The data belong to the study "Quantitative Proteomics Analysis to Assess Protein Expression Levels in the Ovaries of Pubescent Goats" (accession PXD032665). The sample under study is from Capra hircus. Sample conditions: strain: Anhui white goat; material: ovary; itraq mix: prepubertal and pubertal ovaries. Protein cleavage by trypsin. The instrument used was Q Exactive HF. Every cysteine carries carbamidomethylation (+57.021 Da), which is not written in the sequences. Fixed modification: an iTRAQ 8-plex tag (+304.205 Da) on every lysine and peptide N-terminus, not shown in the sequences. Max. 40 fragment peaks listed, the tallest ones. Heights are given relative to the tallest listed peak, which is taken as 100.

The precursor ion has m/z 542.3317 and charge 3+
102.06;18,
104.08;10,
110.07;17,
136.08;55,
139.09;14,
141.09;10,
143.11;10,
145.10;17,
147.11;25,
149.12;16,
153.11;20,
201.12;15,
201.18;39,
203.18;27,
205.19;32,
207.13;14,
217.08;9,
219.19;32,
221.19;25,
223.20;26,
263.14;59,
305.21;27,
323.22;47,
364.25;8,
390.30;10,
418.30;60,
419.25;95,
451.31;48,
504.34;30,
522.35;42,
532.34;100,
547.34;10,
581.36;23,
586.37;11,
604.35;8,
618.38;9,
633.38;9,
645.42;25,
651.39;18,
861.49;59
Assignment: NLLTDLEAK (good, 90%)
Mods: only the fixed ones | Formula: C58[13C]14H125N17[15N]2O22 | Share of listed intensity explained: 42% | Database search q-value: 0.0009 | Protein match: Uncharacterized protein (LOC102175560, A0A452ETX9) | Neutral mass: 1623.973 Da | Order taken from the database: T4-D5
Assignments:
102.06;18 "E immonium",
104.08;10 "n/a",
110.07;17 "n/a",
136.08;55 "n/a",
139.09;14 "n/a",
141.09;10 "n/a",
143.11;10 "n/a",
145.10;17 "n/a",
147.11;25 "n/a",
149.12;16 "n/a",
153.11;20 "n/a",
201.12;15 "n/a",
201.18;39 "n/a",
203.18;27 "n/a",
205.19;32 "n/a",
207.13;14 "n/a",
217.08;9 "n/a",
219.19;32 "n/a",
221.19;25 "n/a",
223.20;26 "n/a",
263.14;59 "n/a",
305.21;27 "tag ion",
323.22;47 "n/a",
364.25;8 "n/a",
390.30;10 "n/a",
418.30;60 "n/a",
419.25;95 "b1",
451.31;48 "y1",
504.34;30 "a2",
522.35;42 "y2",
532.34;100 "b2",
547.34;10 "n/a",
581.36;23 "n/a",
586.37;11 "n/a",
604.35;8 "n/a",
618.38;9 "n/a",
633.38;9 "y3-H2O",
645.42;25 "b3",
651.39;18 "y3",
861.49;59 "b5"